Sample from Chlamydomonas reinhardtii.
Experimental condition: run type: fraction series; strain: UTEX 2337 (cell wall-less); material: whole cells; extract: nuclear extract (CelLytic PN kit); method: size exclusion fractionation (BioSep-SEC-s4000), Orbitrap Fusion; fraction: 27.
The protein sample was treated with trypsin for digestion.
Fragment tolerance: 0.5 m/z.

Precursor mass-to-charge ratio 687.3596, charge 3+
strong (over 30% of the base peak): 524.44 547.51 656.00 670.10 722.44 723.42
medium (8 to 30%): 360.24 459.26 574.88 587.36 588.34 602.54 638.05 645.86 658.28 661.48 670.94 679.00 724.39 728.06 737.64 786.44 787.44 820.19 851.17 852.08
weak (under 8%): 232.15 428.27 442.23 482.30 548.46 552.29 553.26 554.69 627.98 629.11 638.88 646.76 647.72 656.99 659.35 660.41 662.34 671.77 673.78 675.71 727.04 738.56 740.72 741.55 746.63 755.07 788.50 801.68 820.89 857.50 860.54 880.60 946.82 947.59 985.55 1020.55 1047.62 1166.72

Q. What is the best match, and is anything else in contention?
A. APPSAGAGIPQQQAQAQVQGR (prob. 99%)

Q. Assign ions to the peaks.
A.
- 670.10: y12^2
- 722.44: b9
- 723.42: b9 M+1
- 638.05: b14^2
- 851.17: b18^2
- 737.64: b16^2
- 658.28: y6
- 786.44: y7
- 602.54: b13^2
- 360.24: y3
- 587.36: y5
- 459.26: y4
- 755.07: y14^2
- 857.50: y8
- 552.29: b7
- 659.35: y6 M+1
- 442.23: y4-NH3
- 947.59: b11
- 985.55: y9
- 232.15: y2

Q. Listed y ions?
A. y2, y3, y4, y5, y6, y7, y8, y9, y12 and y14.

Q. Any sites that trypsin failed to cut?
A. It has none.